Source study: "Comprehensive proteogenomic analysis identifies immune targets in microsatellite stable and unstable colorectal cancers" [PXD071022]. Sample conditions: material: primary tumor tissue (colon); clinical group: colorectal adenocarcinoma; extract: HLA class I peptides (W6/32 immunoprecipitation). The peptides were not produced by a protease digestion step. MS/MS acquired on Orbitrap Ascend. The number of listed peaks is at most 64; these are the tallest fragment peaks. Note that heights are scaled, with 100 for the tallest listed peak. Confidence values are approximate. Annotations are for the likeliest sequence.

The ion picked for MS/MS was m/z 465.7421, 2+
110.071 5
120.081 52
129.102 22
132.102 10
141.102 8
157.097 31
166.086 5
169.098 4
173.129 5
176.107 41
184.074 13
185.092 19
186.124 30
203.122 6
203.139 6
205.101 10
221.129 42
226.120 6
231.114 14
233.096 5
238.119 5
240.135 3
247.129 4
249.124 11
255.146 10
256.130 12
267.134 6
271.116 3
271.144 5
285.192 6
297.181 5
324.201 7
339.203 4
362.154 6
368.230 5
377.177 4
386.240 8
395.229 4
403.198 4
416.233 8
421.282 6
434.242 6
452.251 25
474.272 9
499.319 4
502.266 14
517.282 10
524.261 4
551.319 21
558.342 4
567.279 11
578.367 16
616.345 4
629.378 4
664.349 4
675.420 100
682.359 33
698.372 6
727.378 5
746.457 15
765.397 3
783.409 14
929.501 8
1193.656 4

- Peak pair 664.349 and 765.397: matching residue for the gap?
  It works out to 101.048, which fits threonine (T) (residue mass 101.048).

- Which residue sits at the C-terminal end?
  That is phenylalanine (F).

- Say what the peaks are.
  166.086 y1 | 267.134 y2 | 395.229 y3 | 452.251 y4 | 551.319 y5 | 682.359 y6 | 783.409 y7 | 249.124 b2 | 664.349 b6 | 765.397 b7 | 434.242 y4-H2O | 231.114 b2-H2O | 362.154 b3-H2O | 221.129 a2 | 285.192 internal VGK | 386.240 internal VGKT | 416.233 internal MVGK | 120.081 imm(F)

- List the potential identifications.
  FTMVGKTF (prob. 0.99)

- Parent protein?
  Lanosterol 14-alpha demethylase (CYP51A1, Q16850), residues 104 to 111.